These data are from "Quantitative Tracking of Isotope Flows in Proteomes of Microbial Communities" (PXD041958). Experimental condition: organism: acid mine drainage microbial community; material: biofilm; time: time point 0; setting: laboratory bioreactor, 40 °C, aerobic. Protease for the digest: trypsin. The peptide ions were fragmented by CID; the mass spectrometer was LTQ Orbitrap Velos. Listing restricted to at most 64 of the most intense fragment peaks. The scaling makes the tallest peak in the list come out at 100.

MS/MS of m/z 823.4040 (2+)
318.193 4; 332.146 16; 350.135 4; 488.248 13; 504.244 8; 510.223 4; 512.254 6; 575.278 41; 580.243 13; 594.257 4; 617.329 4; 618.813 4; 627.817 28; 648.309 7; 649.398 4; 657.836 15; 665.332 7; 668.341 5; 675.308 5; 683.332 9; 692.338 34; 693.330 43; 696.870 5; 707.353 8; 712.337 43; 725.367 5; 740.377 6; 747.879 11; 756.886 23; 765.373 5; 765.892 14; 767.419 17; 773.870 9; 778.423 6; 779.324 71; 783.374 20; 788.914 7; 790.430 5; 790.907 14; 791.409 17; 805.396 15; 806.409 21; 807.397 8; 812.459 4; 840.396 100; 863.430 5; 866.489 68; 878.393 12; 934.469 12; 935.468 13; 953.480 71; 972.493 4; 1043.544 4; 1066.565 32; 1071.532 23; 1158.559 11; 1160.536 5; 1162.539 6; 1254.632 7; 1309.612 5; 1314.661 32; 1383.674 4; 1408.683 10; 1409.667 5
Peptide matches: {"VYEGMIIGAHSRPTD": 0.99}
Modifications: none; Theoretical neutral mass: 1644.7930 Da; Precursor mass error: +0.3 ppm; Bond coverage: 12 of 14; Measured neutral mass: 1644.793 Da; Residues the ladder does not order: G4-M5, P13-T14
Annotation: y3 (332.146), internal-YEG (350.135), y4 (488.248), y5 (575.278), b5 (580.243), y12-H2O 2+ (618.813), y12 2+ (627.817), b12 2+ (657.836), a6 (665.332), y13-H2O 2+ (683.332), y13 2+ (692.338), b6 (693.330), y6 (712.337), b14-H2O 2+ (747.879), b14 2+ (756.886), y14 2+ (773.870), y7 (783.374), b7 (806.409), y8 (840.396), b8 (863.430), b9 (934.469), y9-H2O (935.468), y9 (953.480), y10 (1066.565), b10 (1071.532), b11 (1158.559), y12 (1254.632), b12 (1314.661), y13 (1383.674)